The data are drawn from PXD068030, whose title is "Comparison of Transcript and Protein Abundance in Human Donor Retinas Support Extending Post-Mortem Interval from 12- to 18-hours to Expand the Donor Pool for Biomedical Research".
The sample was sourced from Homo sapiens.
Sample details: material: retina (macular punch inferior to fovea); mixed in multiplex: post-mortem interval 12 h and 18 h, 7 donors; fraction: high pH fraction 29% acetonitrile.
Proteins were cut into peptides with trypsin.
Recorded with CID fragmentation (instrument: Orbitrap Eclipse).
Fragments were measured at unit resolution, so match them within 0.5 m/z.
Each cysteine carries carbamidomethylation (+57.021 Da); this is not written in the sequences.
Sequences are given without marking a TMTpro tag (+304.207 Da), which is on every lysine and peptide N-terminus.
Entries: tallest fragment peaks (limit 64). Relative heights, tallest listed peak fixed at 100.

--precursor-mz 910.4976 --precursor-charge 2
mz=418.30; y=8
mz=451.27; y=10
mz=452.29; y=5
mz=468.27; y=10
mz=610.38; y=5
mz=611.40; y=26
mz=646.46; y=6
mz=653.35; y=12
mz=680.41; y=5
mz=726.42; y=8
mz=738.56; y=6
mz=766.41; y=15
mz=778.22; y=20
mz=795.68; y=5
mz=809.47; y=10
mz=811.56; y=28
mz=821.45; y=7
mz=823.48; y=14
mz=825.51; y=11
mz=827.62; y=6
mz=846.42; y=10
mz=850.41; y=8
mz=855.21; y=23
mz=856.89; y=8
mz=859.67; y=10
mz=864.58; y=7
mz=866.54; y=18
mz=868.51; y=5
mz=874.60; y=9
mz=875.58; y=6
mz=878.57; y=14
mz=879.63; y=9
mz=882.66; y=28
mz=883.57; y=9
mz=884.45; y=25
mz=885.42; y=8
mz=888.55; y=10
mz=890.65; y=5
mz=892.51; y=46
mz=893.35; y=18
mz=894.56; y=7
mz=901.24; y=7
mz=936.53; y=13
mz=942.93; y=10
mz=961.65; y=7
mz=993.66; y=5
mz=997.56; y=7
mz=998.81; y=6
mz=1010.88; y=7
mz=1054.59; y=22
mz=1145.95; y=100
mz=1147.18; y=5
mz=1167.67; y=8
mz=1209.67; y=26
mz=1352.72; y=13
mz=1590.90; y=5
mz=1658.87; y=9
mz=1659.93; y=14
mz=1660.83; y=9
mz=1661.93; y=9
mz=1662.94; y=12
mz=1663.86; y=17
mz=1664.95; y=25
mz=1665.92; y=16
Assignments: 451.27 = y1, 468.27 = b1, 611.40 = y2, 653.35 = b3, 726.42 = y3, 738.56 = a4, 766.41 = b4, 809.47 = y4-H2O, 823.48 = b5, 827.62 = y4, 866.54 = y5-H2O, 884.45 = y5, 885.42 = y5 iso1, 936.53 = b6, 993.66 = b7, 997.56 = y6, 1054.59 = y7, 1167.67 = y8, 1209.67 = b9, 1352.72 = y10
Sequence: YGQLGLGTDCK - firm
Modifications: only the fixed ones
Calculated mass: 1818.9795 Da
Precursor mass error: +0.6 ppm
Bond coverage: 9 of 10
Source protein: Probable E3 ubiquitin-protein ligase HERC4 (HERC4, Q5GLZ8)
Position in protein: 166-176
Neutral mass: 1818.981 Da
Residues the ladder does not order: G2-Q3